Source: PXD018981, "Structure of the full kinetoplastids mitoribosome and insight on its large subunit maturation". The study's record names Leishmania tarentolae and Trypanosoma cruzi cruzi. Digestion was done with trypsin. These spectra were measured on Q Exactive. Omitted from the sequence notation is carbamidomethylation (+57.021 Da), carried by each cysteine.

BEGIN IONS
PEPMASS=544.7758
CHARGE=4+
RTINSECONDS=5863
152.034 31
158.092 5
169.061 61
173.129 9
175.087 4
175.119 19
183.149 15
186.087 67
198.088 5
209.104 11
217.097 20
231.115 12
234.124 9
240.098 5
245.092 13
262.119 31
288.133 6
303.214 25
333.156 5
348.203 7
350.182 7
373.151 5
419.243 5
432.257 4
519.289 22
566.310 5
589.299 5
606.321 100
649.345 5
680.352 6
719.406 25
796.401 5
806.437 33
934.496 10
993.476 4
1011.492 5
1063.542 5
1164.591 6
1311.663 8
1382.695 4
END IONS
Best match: GQFNPIHAFTEQSISSEKR
Est. probability: 0.99
Modified residues: none
Monoisotopic mass: 2175.0709 Da
Precursor mass error: +1.5 ppm
Cleavages seen: 14 of 18
Protein match: Mitochondrial RNA binding complex 1 subunit (LtaPh_3327400, A0A640KWS6)
Residues: 139-157
Species: Leishmania tarentolae
Precursor neutral mass: 2175.074 Da
Peak identities:
158.092  a(2)
169.061  b(2)-NH3
175.119  y(1)
186.087  b(2)
209.104  internal-HA
234.124  internal-FN-CO
262.119  internal-FN
303.214  y(2)
333.156  b(3)
348.203  internal-PIH
419.243  internal-PIHA
432.257  y(3)
519.289  y(4)
566.310  internal-PIHAF
589.299  y(5)-NH3
606.321  y(5)
719.406  y(6)
806.437  y(7)
934.496  y(8)
1063.542  y(9)
1164.591  y(10)
1311.663  y(11)
1382.695  y(12)